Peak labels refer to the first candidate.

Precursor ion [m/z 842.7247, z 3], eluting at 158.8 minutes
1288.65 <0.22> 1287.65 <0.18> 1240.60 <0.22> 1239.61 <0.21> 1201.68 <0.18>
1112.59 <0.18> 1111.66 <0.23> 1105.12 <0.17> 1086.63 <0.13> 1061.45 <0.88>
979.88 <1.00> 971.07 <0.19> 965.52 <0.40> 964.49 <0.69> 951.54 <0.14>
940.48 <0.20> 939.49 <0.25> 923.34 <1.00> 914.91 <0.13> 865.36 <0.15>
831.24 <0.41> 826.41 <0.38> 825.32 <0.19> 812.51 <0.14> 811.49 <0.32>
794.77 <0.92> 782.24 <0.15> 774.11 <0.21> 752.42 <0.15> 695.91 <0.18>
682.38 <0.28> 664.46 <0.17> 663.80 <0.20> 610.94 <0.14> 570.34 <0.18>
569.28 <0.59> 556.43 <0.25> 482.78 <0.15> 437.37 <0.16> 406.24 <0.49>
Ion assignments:
mz,ion
406.24,y4
569.28,y5 +Y
682.38,y6 +L
811.49,y7 +E
939.49,y8 +Q
1086.63,y9 +F
1287.65,y11 +SN
782.24,y13 2+ +FQ
831.24,y14 2+ +V
865.36,b5
964.49,b6 +V
482.78,b6 2+
1111.66,b7 +F
556.43,b7 2+
1239.61,b8 +Q
663.80,b9 2+ +S
794.77,b11 2+ +NF
923.34,b13 2+ +QE
979.88,b14 2+ +L
1061.45,b15 2+ +Y
570.34,y5 M+1
812.51,y7 M+1
965.52,b6 M+1
1112.59,b7 M+1
Peptide: (+229.16)-TVDC(+57.02)C(+57.02)VFQSNFQELYSGSR - 99%
Formula: C105[13C]4H165N28[15N]O36S2
Theoretical neutral mass: 2525.1518 Da
Error: +0.2 ppm
Explained intensity: 76%
Measured neutral mass: 2525.152 Da
Stretches of unproven order: T1-C5, S16-R19

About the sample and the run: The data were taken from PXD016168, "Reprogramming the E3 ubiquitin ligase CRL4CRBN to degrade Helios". Source organism: Homo sapiens. Conditions of this sample: run type: fraction series; strain: Jurkat; material: cells; health: T-cell acute lymphoblastic leukemia cell line; time: 4 hours; tmt channels: vehicle (DMSO) x3, ALV1 1 µM, ALV2 1 µM; fraction: 13. Proteins were digested with trypsin. Peptides were fragmented with CID and the spectra were recorded on Orbitrap Fusion Lumos. Fragment m/z values are accurate only to about 0.5.